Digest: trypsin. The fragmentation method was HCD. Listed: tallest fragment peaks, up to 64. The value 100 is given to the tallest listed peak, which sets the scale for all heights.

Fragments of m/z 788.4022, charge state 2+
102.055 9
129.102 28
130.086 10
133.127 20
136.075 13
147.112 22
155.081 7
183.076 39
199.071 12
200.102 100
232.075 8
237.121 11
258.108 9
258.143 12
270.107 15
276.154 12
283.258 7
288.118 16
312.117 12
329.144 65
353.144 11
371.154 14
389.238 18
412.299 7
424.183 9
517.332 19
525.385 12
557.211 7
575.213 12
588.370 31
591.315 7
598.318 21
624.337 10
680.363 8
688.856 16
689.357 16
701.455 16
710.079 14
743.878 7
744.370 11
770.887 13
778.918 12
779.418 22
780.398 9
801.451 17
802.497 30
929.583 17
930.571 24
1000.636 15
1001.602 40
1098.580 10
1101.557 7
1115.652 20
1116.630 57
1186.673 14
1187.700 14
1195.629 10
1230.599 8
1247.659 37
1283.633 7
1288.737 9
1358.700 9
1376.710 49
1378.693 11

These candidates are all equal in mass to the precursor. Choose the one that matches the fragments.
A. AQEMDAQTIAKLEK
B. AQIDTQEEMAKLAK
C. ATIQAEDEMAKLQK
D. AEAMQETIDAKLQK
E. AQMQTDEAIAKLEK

Choose A, AQEMDAQTIAKLEK.

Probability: 99%
Fragment ions: {"147.11": "y1", "276.15": "y2", "389.24": "y3", "517.33": "y4", "588.37": "y5", "701.46": "y6", "802.50": "y7", "930.57": "y8", "1001.60": "y9", "1116.63": "y10", "1247.66": "y11", "624.34": "y11++", "1376.71": "y12", "688.86": "y12++", "200.10": "b2", "329.14": "b3", "575.21": "b5", "129.10": "y1-H2O", "130.09": "y1-NH3", "258.14": "y2-H2O", "1358.70": "y12-H2O", "743.88": "y13-H2O++", "744.37": "y13-NH3++", "183.08": "b2-NH3", "312.12": "b3-NH3", "1283.63": "b12-NH3", "258.11": "int QE", "102.06": "immonium E", "689.36": "y12++ 13C"}